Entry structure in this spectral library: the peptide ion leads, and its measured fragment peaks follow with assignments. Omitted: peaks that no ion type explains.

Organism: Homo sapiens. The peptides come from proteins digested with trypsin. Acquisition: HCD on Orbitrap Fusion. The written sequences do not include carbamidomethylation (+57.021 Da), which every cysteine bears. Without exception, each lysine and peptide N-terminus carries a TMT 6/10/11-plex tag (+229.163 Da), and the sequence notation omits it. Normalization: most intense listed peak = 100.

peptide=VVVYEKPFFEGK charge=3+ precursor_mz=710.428
120.081 6 imm. F
136.076 6 imm. Y
230.170 100 tag ion
301.243 21 a1
329.238 46 b1
376.275 47 y1
428.307 31 b2
433.297 27 y2
527.376 29 b3
562.340 18 y3
588.873 58 b6 2+
655.898 24 y7 2+
690.442 10 b4
704.425 7 prec-H2O 3+
720.420 10 y8 2+
784.470 12 b9 2+
801.951 23 y9 2+
802.453 25 y9 2+ iso1
819.484 22 b5
848.988 18 b10 2+
851.486 26 y10 2+
856.476 10 y5
901.020 46 y11 2+
953.530 80 y6
Conf.: confident, 99%

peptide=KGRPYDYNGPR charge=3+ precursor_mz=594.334
112.086 3 imm. R-NH3
175.119 8 y1
230.170 10 tag ion
255.145 5 y2-NH3
272.171 3 y2
312.167 3 y3-NH3
329.192 3 y3
400.779 16 b3 2+
579.833 6 b6-NH3 2+
588.355 47 b6 2+
588.659 100 prec-NH3 3+
606.299 38 y5
726.902 9 b8 2+
746.905 4 b9-NH3 2+
755.413 13 b9 2+
981.444 23 y8
Conf.: confident, 99%

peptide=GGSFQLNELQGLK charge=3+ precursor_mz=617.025
102.055 4 imm. E
120.081 16 imm. F
216.098 4 int. NE-CO
226.082 9 int. NE-H2O
228.134 10 int. LN
230.170 14 tag ion
242.150 4 int. QL
244.093 17 int. NE
299.171 3 int. LQG
339.166 4 int. LNE-H2O
357.177 9 int. LNE
376.275 52 y1
431.245 17 b3
489.359 20 y2
546.381 98 y3
550.320 5 a4
578.314 34 b4
656.431 7 y4-H2O
657.414 26 y4-NH3
674.440 63 y4
678.380 11 a5
706.373 100 b5
787.525 19 y5
791.462 7 a6
802.436 4 b6-NH3
819.457 40 b6
916.570 6 y6
933.500 16 b7
1030.611 5 y7
1034.549 7 a8
1045.517 5 b8-NH3
1062.543 34 b8
1175.622 8 b9
Conf.: confident, 99%

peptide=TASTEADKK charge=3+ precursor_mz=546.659
230.170 95 tag ion
331.216 27 b1
367.270 100 y2 2+
376.275 21 y1
402.254 12 b2
460.303 36 y4 2+
540.659 20 prec-H2O 3+
540.992 34 prec-NH3 3+
618.866 24 y7 2+
631.856 11 b8 2+
654.384 35 y8 2+
719.373 18 b5
905.444 71 b7
Conf.: confident, 98%

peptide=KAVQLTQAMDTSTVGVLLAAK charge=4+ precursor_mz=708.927
230.170 17 tag ion
376.276 51 y1
447.313 89 y2
499.843 6 b5 2+
518.350 100 y3
550.366 10 b6 2+
614.396 20 b7 2+
631.435 65 y4
649.915 47 b8 2+
715.434 31 b9 2+
744.519 27 y5
772.949 50 b10 2+
814.469 8 b11-H2O 2+
823.473 32 b11 2+
857.982 23 b12-H2O 2+
866.989 17 b12 2+
900.610 17 y7
908.507 55 b13-H2O 2+
917.513 19 b13 2+
958.039 10 b14-H2O 2+
967.044 5 b14 2+
974.560 5 y17 2+
986.561 5 b15-H2O 2+
995.557 46 b15 2+
1045.093 5 b16 2+
1045.594 11 b16 2+ iso1
Conf.: confident, 99%